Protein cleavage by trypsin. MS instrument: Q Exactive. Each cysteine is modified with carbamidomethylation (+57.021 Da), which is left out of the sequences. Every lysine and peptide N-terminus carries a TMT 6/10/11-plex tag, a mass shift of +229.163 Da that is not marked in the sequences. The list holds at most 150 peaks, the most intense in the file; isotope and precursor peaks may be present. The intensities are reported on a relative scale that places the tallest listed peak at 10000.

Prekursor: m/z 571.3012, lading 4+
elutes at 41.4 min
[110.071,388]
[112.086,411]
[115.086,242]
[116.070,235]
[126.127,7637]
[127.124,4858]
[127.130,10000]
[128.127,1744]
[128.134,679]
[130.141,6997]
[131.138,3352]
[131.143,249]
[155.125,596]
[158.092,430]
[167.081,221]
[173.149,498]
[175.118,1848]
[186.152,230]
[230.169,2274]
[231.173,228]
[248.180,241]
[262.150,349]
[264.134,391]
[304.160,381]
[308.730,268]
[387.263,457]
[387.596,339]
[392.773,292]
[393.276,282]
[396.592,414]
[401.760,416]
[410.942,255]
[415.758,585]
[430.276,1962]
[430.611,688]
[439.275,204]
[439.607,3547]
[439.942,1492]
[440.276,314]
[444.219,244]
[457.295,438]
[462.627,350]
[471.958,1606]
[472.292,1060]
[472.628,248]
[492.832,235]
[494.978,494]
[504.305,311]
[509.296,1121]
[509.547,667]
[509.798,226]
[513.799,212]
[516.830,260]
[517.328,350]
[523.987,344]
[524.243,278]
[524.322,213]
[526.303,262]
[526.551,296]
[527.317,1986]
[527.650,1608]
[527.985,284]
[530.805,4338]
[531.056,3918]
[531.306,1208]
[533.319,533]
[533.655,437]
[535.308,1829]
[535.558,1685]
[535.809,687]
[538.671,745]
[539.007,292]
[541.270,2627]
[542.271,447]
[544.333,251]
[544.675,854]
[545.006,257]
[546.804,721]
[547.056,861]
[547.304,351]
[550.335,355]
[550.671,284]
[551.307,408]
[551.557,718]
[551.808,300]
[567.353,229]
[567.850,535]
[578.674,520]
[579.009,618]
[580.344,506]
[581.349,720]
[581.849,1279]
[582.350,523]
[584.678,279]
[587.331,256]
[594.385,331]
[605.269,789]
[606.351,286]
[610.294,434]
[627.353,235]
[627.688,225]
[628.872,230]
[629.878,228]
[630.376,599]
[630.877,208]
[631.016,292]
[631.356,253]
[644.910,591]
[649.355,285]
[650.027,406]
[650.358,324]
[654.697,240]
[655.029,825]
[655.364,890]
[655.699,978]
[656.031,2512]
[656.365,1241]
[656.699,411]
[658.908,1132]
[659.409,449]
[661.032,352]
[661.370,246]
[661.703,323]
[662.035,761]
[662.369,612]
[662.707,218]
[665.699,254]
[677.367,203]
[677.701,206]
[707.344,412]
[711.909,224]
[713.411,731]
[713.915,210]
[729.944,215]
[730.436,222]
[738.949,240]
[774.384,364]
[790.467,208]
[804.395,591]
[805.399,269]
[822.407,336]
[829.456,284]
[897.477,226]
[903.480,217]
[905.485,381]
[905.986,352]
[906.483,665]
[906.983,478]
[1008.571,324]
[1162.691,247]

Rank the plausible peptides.
GKGEKEPPS(ph)PGM(ox)ER
Conf.: almost certain
Alternatives: none close

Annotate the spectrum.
{"112.086": "Imm-R-NH3", "126.127": "reporter ion", "127.124": "reporter ion", "127.130": "reporter ion", "128.127": "reporter ion", "128.134": "reporter ion", "130.141": "reporter ion", "131.138": "reporter ion", "131.143": "reporter ion", "158.092": "y1-NH3", "175.118": "y1", "230.169": "intact tag", "231.173": "intact tag 13C", "304.160": "y2", "396.592": "b5+++", "415.758": "b4++", "439.607": "b6+++", "439.942": "b6+++ 13C", "440.276": "b6+++ 13C2", "444.219": "y4-CH4SO", "471.958": "b7+++", "472.292": "b7+++ 13C", "472.628": "b7+++ 13C2", "504.305": "b8+++", "541.270": "y5-CH4SO", "542.271": "y5-CH4SO 13C", "546.804": "parent-H3PO4++++", "547.056": "parent-H3PO4++++ 13C", "547.304": "parent-H3PO4++++ 13C2", "594.385": "b5++", "605.269": "y5", "658.908": "b6++", "659.409": "b6++ 13C", "790.467": "b9-H3PO4++"}

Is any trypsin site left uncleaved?
Missed cleavages: 2; C-terminal to K2 and K5.

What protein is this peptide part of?
Ribosomal RNA processing protein 1 homolog A (RRP1, P56182), residues 375 to 388.

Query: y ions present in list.
y1, y2 and y5.

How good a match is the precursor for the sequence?
The theoretical m/z is 571.3009, which gives an error of +0.5 ppm.